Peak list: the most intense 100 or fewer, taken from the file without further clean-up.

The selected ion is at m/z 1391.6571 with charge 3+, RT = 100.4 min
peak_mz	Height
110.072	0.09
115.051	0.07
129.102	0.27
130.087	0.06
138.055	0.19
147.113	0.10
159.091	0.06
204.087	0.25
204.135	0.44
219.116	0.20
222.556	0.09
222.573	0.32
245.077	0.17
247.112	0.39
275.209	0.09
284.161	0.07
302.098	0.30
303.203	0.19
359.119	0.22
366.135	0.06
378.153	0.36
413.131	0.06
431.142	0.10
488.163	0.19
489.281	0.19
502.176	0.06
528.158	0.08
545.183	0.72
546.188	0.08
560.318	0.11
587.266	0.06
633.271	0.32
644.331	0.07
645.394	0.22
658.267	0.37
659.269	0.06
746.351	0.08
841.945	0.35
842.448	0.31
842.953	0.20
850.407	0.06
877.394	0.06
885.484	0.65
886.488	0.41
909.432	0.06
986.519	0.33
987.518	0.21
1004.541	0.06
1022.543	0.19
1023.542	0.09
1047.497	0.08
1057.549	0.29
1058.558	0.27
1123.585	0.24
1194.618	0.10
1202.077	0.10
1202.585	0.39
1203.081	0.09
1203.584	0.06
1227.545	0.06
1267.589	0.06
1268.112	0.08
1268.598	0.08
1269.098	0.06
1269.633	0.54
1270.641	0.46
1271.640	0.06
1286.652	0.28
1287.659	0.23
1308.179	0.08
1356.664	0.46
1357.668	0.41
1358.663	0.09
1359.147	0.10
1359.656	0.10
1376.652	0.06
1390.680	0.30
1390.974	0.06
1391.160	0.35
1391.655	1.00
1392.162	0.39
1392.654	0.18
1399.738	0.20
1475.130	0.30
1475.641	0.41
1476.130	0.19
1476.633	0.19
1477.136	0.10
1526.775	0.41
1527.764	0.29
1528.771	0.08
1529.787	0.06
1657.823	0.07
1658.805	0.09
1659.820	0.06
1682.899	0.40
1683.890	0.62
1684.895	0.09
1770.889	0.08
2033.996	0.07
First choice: EDEGIIC[Carbamidomethyl]VEGMAGGAVHIDYNC[Carbamidomethyl]VPSVIYTHPEVAWVGK picked at isotope +1 85%
Elemental formula: C184H279N47O58S3 | Calculated mass: 4170.9489 Da | Matched intensity: 37% | Bond coverage: 13 of 37 | Stretches of unproven order: E1-D2, E3-G4, I5-V23, P24-V26, P31-V33
Fragment annotation: 110.072 is immonium H | 129.102 is y1-H2O | 130.087 is y1-NH3 | 147.113 is y1 | 159.091 is immonium W | 204.135 is y2 | 245.077 is b2 | 284.161 is internal VPS | 302.098 is internal DEG | 303.203 is y3 | 413.131 is b4-H2O | 431.142 is b4 | 489.281 is y4 | 560.318 is y5 | 841.945 is y15²⁺ | 842.448 is y15²⁺ M+1 | 842.953 is y15²⁺ M+2 | 885.484 is y8 | 886.488 is y8 M+1 | 1004.541 is y9-H2O | 1022.543 is y9 | 1023.542 is y9 M+1 | 1123.585 is y10 | 1269.633 is y11-NH3 | 1270.641 is y11-NH3 M+1 | 1271.640 is y11-NH3 M+2 | 1286.652 is y11 | 1287.659 is y11 M+1 | 1399.738 is y12 | 1682.899 is y15 | 1683.890 is y15 M+1 | 1684.895 is y15 M+2

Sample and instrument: Taxon: Homo sapiens. Recorded for this sample: material: kidney tissue; method: LC-MS/MS, Q Exactive HF. The data were collected using HCD fragmentation.